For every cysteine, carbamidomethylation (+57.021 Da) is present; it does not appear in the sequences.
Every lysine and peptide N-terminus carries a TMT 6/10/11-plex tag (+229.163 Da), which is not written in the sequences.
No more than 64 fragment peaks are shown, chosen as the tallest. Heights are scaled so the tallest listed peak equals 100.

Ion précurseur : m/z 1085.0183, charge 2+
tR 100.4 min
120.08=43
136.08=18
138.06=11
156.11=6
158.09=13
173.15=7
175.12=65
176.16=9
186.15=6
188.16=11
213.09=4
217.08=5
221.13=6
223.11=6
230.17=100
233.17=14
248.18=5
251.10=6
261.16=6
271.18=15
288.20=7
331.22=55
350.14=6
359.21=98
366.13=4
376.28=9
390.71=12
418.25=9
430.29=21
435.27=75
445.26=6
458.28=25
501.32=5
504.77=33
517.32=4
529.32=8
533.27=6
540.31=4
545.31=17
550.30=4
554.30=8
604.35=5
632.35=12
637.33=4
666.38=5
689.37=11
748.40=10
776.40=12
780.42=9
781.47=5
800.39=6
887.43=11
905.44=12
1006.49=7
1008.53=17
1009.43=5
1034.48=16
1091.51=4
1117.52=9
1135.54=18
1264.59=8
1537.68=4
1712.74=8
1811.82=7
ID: EVSSGSEETFSYSDFLR (secure, 99%)
PTMs: only the fixed ones | Calculated monoisotopic mass: 2168.0112 Da | Mass error: +5.0 ppm | Share of listed intensity explained: 78% | Cleavages seen: 16 of 16 | Observed mass: 2168.022 Da
Interpreted peaks: y1 175.12 | y2 288.20 | y3 435.27 | y4 550.30 | y5 637.33 | y6 800.39 | y7 887.43 | y10 1264.59 | y13 1537.68 | b1 359.21 | b2 458.28 | b3 545.31 | b4 632.35 | b5 689.37 | b6 776.40 | b7 905.44 | b8 1034.48 | b9 1135.54 | y1-NH3 158.09 | y2-NH3 271.18 | y3-NH3 418.25 | y4-NH3 533.27 | b9-H2O 1117.52 | a1 331.22 | a2 430.29 | a3 517.32 | a4 604.35 | a6 748.40 | a8 1006.49 | int. SE 217.08 | int. SY-CO 223.11 | int. FL-CO 233.17 | int. SY 251.10 | int. FL 261.16 | int. SDF 350.14 | int. YSD 366.13 | imm F 120.08 | imm Y 136.08 | cleaved tag 230.17

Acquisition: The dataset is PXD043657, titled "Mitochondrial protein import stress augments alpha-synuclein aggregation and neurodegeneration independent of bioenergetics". In terms of species, the sample is from Mus musculus. Proteolytic enzyme: trypsin. Mass spectrometer: Orbitrap Fusion Lumos.